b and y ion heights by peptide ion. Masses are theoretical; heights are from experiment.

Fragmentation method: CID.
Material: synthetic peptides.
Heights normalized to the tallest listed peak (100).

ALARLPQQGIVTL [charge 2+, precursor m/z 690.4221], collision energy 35
    moz 233.150 | y 8 | id y2
    moz 332.218 | y 8 | id y3
    moz 412.267 | y 3 | id b4
    moz 468.275 | y 5 | id b9++
    moz 502.324 | y 3 | id y5
    moz 525.351 | y 66 | id b5
    moz 562.843 | y 1 | id y10++
    moz 574.351 | y 61 | id b11++
    moz 598.362 | y 4 | id y11++
    moz 624.875 | y 100 | id b12++
    moz 630.382 | y 5 | id y6
    moz 654.904 | y 1 | id y12++
    moz 750.462 | y 6 | id b7
    moz 855.493 | y 13 | id y8
    moz 878.521 | y 7 | id b8
    moz 935.542 | y 3 | id b9
    moz 968.578 | y 4 | id y9
    moz 1048.626 | y 37 | id b10
    moz 1147.695 | y 25 | id b11

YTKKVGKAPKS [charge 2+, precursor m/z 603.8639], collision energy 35
    moz 234.145 | y 2 | id y2
    moz 331.198 | y 9 | id y3
    moz 393.213 | y 3 | id b3
    moz 402.235 | y 5 | id y4
    moz 471.808 | y 22 | id y9++
    moz 487.295 | y 5 | id b9++
    moz 521.308 | y 9 | id b4
    moz 522.332 | y 12 | id y10++
    moz 530.330 | y 2 | id y5
    moz 551.343 | y 100 | id b10++
    moz 587.351 | y 12 | id y6
    moz 620.377 | y 5 | id b5
    moz 677.398 | y 3 | id b6
    moz 686.420 | y 26 | id y7
    moz 805.493 | y 13 | id b7
    moz 814.515 | y 19 | id y8
    moz 876.530 | y 19 | id b8
    moz 942.609 | y 5 | id y9
    moz 1043.657 | y 1 | id y10

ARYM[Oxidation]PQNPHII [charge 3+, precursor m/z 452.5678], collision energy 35
    moz 228.146 | y 3 | id b2
    moz 240.152 | y 5 | id y4++
    moz 245.186 | y 3 | id y2
    moz 269.626 | y 11 | id b4++
    moz 297.174 | y 4 | id y5++
    moz 318.152 | y 2 | id b5++
    moz 382.245 | y 100 | id y3
    moz 391.209 | y 9 | id b3
    moz 409.730 | y 29 | id y7++
    moz 439.203 | y 64 | id b7++
    moz 479.298 | y 47 | id y4
    moz 538.244 | y 54 | id b4
    moz 556.259 | y 11 | id b9++
    moz 564.779 | y 3 | id y9++
    moz 593.341 | y 57 | id y5
    moz 612.801 | y 10 | id b10++
    moz 721.399 | y 1 | id y6
    moz 763.356 | y 3 | id b6
    moz 818.452 | y 8 | id y7
    moz 877.398 | y 2 | id b7

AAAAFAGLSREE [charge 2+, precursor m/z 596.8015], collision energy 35
    moz 214.119 | y 6 | id b3
    moz 277.103 | y 8 | id y2
    moz 285.156 | y 8 | id b4
    moz 432.224 | y 39 | id b5
    moz 433.204 | y 34 | id y3
    moz 454.727 | y 3 | id y8++
    moz 458.754 | y 7 | id b10++
    moz 490.246 | y 11 | id y9++
    moz 503.261 | y 30 | id b6
    moz 520.236 | y 30 | id y4
    moz 523.275 | y 31 | id b11++
    moz 525.764 | y 18 | id y10++
    moz 560.283 | y 10 | id b7
    moz 561.283 | y 8 | id y11++
    moz 633.320 | y 10 | id y5
    moz 673.367 | y 25 | id b8
    moz 690.342 | y 52 | id y6
    moz 760.399 | y 18 | id b9
    moz 761.379 | y 100 | id y7
    moz 908.447 | y 15 | id y8
    moz 916.500 | y 42 | id b10
    moz 979.484 | y 13 | id y9
    moz 1045.542 | y 15 | id b11
    moz 1050.521 | y 6 | id y10

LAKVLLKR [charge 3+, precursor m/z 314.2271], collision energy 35
    moz 157.115 | y 8 | id b3++
    moz 175.119 | y 4 | id y1
    moz 185.128 | y 7 | id b2
    moz 208.653 | y 1 | id y3++
    moz 303.214 | y 6 | id y2
    moz 378.776 | y 38 | id y6++
    moz 412.292 | y 1 | id b4
    moz 414.295 | y 100 | id y7++
    moz 416.298 | y 5 | id y3
    moz 525.376 | y 2 | id b5
    moz 529.382 | y 5 | id y4
    moz 628.450 | y 3 | id y5

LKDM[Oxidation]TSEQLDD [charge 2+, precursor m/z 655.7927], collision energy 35
    moz 242.186 | y 4 | id b2
    moz 249.072 | y 10 | id y2
    moz 357.213 | y 4 | id b3
    moz 362.156 | y 3 | id y3
    moz 411.189 | y 1 | id b7++
    moz 475.218 | y 12 | id b8++
    moz 490.214 | y 9 | id y4
    moz 504.249 | y 4 | id b4
    moz 531.760 | y 9 | id b9++
    moz 589.274 | y 100 | id b10++
    moz 599.251 | y 11 | id y10++
    moz 605.296 | y 12 | id b5
    moz 619.257 | y 8 | id y5
    moz 692.328 | y 7 | id b6
    moz 706.289 | y 4 | id y6
    moz 807.337 | y 4 | id y7
    moz 821.371 | y 15 | id b7
    moz 949.430 | y 16 | id b8
    moz 1062.514 | y 39 | id b9
    moz 1069.399 | y 14 | id y9

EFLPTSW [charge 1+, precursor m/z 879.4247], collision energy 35
    moz 292.129 | y 8 | id y2
    moz 393.177 | y 2 | id y3
    moz 490.230 | y 100 | id y4
    moz 588.303 | y 4 | id b5
    moz 603.314 | y 14 | id y5
    moz 675.335 | y 30 | id b6

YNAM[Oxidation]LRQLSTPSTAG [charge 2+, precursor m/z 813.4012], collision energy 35
    moz 432.209 | y 53 | id y5
    moz 509.270 | y 2 | id y10++
    moz 533.257 | y 11 | id y6
    moz 609.270 | y 3 | id b5
    moz 620.289 | y 7 | id y7
    moz 639.330 | y 4 | id y12++
    moz 646.327 | y 2 | id b11++
    moz 674.848 | y 2 | id y13++
    moz 689.843 | y 5 | id b12++
    moz 731.870 | y 17 | id y14++
    moz 733.373 | y 3 | id y8
    moz 740.367 | y 7 | id b13++
    moz 765.371 | y 5 | id b6
    moz 775.885 | y 29 | id b14++
    moz 861.431 | y 2 | id y9
    moz 893.430 | y 4 | id b7
    moz 1006.514 | y 27 | id b8
    moz 1017.532 | y 3 | id y10
    moz 1093.546 | y 18 | id b9
    moz 1130.616 | y 3 | id y11
    moz 1194.594 | y 100 | id b10
    moz 1378.678 | y 2 | id b12